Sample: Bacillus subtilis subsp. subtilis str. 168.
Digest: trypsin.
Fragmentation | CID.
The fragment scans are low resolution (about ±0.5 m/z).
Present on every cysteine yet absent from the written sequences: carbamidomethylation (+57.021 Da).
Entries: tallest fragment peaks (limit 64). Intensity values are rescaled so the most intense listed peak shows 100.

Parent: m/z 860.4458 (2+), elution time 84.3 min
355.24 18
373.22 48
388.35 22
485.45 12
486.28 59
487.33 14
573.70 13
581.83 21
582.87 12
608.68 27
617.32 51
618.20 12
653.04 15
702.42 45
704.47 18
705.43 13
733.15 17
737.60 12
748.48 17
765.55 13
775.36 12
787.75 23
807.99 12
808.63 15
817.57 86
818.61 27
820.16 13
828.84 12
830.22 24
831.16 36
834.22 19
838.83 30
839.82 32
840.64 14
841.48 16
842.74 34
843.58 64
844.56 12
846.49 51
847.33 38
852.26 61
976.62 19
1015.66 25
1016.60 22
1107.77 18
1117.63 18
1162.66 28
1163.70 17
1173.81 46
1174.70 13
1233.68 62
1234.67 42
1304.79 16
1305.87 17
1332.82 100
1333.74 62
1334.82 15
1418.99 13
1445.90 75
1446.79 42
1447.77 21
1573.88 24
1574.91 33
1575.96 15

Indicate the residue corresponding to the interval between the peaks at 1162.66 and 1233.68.
Between the peaks lies a gap of 71.02, matching alanine (A), for which the residue mass is 71.04.

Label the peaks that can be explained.
388.35 is y3, 737.60 is a6, 748.48 is b6-NH3, 765.55 is b6, 787.75 is b13++, 1015.66 is b8, 1162.66 is b9, 1163.70 is b9 isotope, 1233.68 is b10, 1234.67 is b10 isotope, 1304.79 is a11, 1332.82 is b11, 1333.74 is b11 isotope, 1445.90 is b12, 1446.79 is b12 isotope, 1573.88 is b13

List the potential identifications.
RGYPYQSYFAVLQK
How sure: 99%